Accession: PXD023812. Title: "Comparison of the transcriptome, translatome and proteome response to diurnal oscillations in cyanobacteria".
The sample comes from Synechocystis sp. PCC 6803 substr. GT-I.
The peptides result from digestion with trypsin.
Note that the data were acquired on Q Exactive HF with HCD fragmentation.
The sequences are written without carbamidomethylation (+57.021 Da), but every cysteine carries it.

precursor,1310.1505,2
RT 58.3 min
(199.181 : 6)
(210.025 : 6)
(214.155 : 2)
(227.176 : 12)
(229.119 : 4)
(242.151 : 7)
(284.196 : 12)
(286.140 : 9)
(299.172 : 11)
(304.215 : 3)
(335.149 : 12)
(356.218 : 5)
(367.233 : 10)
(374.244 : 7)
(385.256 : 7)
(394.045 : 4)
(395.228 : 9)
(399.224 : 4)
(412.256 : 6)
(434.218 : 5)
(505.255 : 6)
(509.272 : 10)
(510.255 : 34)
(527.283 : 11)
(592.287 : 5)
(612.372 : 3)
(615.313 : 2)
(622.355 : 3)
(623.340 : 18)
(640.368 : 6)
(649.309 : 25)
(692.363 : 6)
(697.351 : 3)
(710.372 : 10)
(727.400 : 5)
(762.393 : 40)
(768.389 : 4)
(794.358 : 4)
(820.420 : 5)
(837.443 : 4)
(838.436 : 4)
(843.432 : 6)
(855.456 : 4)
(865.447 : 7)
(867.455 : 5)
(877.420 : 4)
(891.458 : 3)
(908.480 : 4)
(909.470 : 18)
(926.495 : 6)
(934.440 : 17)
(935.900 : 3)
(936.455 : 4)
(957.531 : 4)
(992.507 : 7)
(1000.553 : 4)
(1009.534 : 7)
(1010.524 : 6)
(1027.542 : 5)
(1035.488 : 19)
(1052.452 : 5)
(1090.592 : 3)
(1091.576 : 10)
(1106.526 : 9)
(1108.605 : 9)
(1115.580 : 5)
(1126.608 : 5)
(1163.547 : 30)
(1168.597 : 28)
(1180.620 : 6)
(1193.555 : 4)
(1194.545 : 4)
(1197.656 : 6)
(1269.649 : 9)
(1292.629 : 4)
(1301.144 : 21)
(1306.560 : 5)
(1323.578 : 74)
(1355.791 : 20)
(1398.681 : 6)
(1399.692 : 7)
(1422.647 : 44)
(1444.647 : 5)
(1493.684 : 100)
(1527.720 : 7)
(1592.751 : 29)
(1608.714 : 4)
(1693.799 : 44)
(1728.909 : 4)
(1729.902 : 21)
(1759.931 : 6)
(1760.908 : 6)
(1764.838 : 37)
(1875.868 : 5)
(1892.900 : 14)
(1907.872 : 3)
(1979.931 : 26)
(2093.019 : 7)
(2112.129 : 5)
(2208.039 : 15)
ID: QLGIDLSQATVAVCGATGDIGSAVCR
Match confidence: high
Elemental formula: C107H183N33O39S2; Calculated mass: 2618.2792 Da; Precursor mass error: +2.8 ppm; Bonds covered: 23 of 25; Protein match: Long-chain acyl-[acyl-carrier-protein] reductase (sll0209, Q55687); Species: Synechocystis sp.; Observed mass: 2618.286 Da; Order not fixed by the main ion series: Q1-L2, C25-R26
Fragment annotation: y2 (335.149), y3 (434.218), y4 (505.255), y5 (592.287), y6 (649.309), y7 (762.393), y8 (877.420), y9 (934.440), y10 (1035.488), y11 (1106.526), y12 (1163.547), y13 (1323.578), y14 (1422.647), y15 (1493.684), y16 (1592.751), y17 (1693.799), y18 (1764.838), y19 (1892.900), y20 (1979.931), y21 (2093.019), y22 (2208.039), b2 (242.151), b3 (299.172), b4 (412.256), b5 (527.283), b6 (640.368), b7 (727.400), b8 (855.456), b9 (926.495), b10 (1027.542), b11 (1126.608), b12 (1197.656), y13-NH3 (1306.560), y19-NH3 (1875.868), b4-NH3 (395.228), b5-H2O (509.272), b5-NH3 (510.255), b6-H2O (622.355), b6-NH3 (623.340), b7-NH3 (710.372), b8-H2O (837.443), b8-NH3 (838.436), b9-H2O (908.480), b9-NH3 (909.470), b10-H2O (1009.534), b10-NH3 (1010.524), b11-H2O (1108.605), b12-NH3 (1180.620), a2 (214.155), a6 (612.372), p-H2O^2+ (1301.144), ID internal (229.119), LGI internal (284.196), GID internal (286.140), LGID internal (399.224)